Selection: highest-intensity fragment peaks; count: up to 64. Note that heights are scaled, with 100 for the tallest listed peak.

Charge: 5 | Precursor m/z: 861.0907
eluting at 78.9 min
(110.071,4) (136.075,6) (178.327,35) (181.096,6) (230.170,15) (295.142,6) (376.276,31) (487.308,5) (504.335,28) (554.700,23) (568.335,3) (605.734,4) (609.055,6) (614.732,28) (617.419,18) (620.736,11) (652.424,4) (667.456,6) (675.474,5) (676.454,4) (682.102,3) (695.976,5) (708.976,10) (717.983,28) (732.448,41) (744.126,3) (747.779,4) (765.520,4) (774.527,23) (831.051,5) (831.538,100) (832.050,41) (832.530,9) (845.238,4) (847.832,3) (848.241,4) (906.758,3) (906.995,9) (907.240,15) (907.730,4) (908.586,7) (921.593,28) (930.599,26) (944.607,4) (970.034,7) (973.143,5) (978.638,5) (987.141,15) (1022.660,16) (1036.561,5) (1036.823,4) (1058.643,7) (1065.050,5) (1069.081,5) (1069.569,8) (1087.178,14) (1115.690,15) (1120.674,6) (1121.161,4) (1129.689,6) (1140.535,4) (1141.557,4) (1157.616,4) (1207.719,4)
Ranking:
#1 (+229.16)-RK(+229.16)PVLPALTINPTIAEGPSPTSEGASEANLVDLQK(+229.16) (confidence 99%)
Mods: a TMT 6/10/11-plex tag on the N-terminus, a TMT 6/10/11-plex tag on K2 and a TMT 6/10/11-plex tag on K35; Monoisotopic mass: 4300.4251 Da; Precursor mass error: -1.9 ppm; Share of listed intensity explained: 64%; Bonds covered: 17 of 34; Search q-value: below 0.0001; Protein's organism: Homo sapiens; Measured neutral mass: 4300.417 Da; Residues the ladder does not order: R1-L8, P12-T13, P18-S19, P20-E27, L30-V31
Labelled peaks:
| m/z | ion |
|---|---|
| 831.538 | b11^2+ |
| 732.448 | y4 |
| 376.276 | y1 |
| 921.593 | b13-H2O^2+ |
| 717.983 | b9^2+ |
| 504.335 | y2 |
| 930.599 | b13^2+ |
| 554.700 | b11^3+ |
| 774.527 | b10^2+ |
| 617.419 | y3 |
| 1022.660 | b15^2+ |
| 987.141 | b14^2+ |
| 230.170 | intact tag |
| 1115.690 | b17^2+ |
| 1087.178 | b16^2+ |
| 620.736 | b13^3+ |
| 708.976 | b9-H2O^2+ |
| 1058.643 | y7 |
| 667.456 | b8^2+ |
| 1129.689 | y8 |
| 1065.050 | y19^2+ |
| 487.308 | y2-NH3 |
| 978.638 | b14-NH3^2+ |
| 944.607 | y6 |
| 1207.719 | b19^2+ |
| 765.520 | b10-H2O^2+ |
| 744.126 | b17^3+ |
| 682.102 | b15^3+ |

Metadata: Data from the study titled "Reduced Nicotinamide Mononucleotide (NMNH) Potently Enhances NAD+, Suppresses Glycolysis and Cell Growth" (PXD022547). The sample was obtained from Homo sapiens. Conditions of this sample: material: cultured cells. Proteins were subjected to digestion with trypsin. Instrument = Orbitrap Fusion Lumos; fragmentation = HCD.